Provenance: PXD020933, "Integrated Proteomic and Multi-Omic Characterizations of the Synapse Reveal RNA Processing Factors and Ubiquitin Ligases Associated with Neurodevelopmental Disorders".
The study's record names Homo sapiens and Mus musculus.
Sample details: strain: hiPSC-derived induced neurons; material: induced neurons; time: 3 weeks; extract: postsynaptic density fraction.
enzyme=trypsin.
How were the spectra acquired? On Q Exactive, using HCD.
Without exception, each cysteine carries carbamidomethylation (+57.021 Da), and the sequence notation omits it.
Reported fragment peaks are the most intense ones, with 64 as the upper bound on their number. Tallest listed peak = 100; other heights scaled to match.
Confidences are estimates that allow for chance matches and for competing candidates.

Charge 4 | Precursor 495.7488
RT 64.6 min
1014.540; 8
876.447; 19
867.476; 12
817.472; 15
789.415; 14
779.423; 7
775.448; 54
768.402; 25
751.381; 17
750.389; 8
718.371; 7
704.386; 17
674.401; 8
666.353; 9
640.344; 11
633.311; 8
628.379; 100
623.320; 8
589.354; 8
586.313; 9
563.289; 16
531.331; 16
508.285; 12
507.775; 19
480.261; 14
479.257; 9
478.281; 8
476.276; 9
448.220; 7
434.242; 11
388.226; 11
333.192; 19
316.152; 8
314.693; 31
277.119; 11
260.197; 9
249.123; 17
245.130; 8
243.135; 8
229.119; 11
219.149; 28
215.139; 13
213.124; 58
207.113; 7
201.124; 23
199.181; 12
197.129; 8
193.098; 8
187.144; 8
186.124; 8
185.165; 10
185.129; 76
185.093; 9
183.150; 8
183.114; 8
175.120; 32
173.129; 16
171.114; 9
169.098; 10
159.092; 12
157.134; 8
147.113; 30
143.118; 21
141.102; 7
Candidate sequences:
* GKFQDNFEFVQW(diox)FKK - 0.85
* other - 0.15
Modifications: dioxidation on W12
Molecular formula: C95H130N22O25
Mass error: +4.2 ppm
Cleavages seen: 7 of 14
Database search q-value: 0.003
Precursor neutral mass: 1978.966 Da
Residues whose order the peaks leave open: G1-K2, Q4-E8, W12-K14
Annotation:
147.113	y1+
159.092	imm W
169.098	b2-NH3+
186.124	b2+
333.192	b3+
434.242	y6++
507.775	y7++
563.289	y8-H2O++
623.320	y4-NH3+
640.344	y4+
751.381	y5-NH3+
768.402	y5+
867.476	y6+
1014.540	y7+